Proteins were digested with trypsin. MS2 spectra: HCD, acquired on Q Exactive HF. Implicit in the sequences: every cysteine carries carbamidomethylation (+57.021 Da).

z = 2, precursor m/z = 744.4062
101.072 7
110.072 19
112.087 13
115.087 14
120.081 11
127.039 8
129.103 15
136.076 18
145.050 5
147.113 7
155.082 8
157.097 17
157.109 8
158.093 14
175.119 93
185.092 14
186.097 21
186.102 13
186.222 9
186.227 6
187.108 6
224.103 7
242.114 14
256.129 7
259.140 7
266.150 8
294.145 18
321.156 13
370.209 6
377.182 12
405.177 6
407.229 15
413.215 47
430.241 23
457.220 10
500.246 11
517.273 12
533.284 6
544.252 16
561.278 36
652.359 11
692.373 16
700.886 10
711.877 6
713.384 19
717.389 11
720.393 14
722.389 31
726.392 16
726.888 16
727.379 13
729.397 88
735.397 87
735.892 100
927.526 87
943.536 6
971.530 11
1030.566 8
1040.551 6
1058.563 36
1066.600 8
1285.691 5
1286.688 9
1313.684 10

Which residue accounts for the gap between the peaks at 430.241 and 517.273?
They sit 87.032 apart, and that matches serine (S) (residue mass 87.032).

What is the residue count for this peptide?
14 residues in total.

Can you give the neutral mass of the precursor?
A neutral mass of 1486.798 Da follows from (m/z − 1.00728) × 2.

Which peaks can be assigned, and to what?
Imm-R-NH3 (112.087), Imm-Y (136.076), int. PG (155.082), a2 (157.097), y1-H2O (157.109), y1-NH3 (158.093), y1 (175.119), b2 (185.092), int. VS (187.108), b3-H2O (224.103), b3 (242.114), int. PGT (256.129), y2-NH3 (259.140), a4 (377.182), b4 (405.177), y8-NH3^2 (407.229), y4-NH3 (413.215), y4 (430.241), y5-NH3 (500.246), y5 (517.273), a5 (533.284), b5-NH3 (544.252), b5 (561.278), y12^2 (652.359), y13-NH3^2 (692.373), y13^2 (700.886), y7 (717.389), p-H2O^2 (735.397), p-NH3^2 (735.892), y9 (927.526), a9 (943.536), b9 (971.530), a10 (1030.566), b10-H2O (1040.551), b10 (1058.563), y10-NH3 (1066.600), y12-H2O (1285.691), y12-NH3 (1286.688), b13 (1313.684)

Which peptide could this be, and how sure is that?
1) SPGYRPITVSPGTR (prob. 99%)

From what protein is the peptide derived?
High molecular weight glutenin subunit 1Bx protein (Glu-B1-1, V9TQ99, Triticum aestivum), residues 55 to 68; number of other genes with the same peptide: 2.